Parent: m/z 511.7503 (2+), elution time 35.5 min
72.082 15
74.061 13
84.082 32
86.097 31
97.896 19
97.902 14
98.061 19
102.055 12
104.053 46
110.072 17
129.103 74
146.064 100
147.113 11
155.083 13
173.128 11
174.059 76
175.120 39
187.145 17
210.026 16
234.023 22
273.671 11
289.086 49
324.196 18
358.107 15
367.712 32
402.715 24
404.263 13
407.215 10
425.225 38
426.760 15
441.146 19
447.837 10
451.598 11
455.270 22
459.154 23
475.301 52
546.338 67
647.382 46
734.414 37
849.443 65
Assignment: [Acetyl]-MDSTAATKR, 0.99
Modifications: acetylation on the N-terminus
Molecular formula: C40H71N13O16S
Calculated monoisotopic mass: 1021.4862 Da
Mass error: -0.2 ppm
Cleavages seen: 7 of 8
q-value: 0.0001
Residues the ladder does not order: T7-K8
Assigned peaks:
72.082 15 unassigned
74.061 13 T immonium
84.082 32 K-NH3 immonium
86.097 31 unassigned
97.896 19 unassigned
97.902 14 unassigned
98.061 19 unassigned
102.055 12 unassigned
104.053 46 M immonium
110.072 17 unassigned
129.103 74 unassigned
146.064 100 a1
147.113 11 unassigned
155.083 13 unassigned
173.128 11 unassigned
174.059 76 b1
175.120 39 y1
187.145 17 unassigned
210.026 16 unassigned
234.023 22 unassigned
273.671 11 y5^2+
289.086 49 b2
324.196 18 y6^2+
358.107 15 b3-H2O
367.712 32 y7^2+
402.715 24 unassigned
404.263 13 y3
407.215 10 unassigned
425.225 38 y8^2+
426.760 15 unassigned
441.146 19 unassigned
447.837 10 unassigned
451.598 11 unassigned
455.270 22 unassigned
459.154 23 b4-H2O
475.301 52 y4
546.338 67 y5
647.382 46 y6
734.414 37 y7
849.443 65 y8

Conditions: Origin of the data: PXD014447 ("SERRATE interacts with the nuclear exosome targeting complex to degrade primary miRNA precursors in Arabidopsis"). The sample is from Arabidopsis thaliana. Enzyme: trypsin. The instrument was Q Exactive.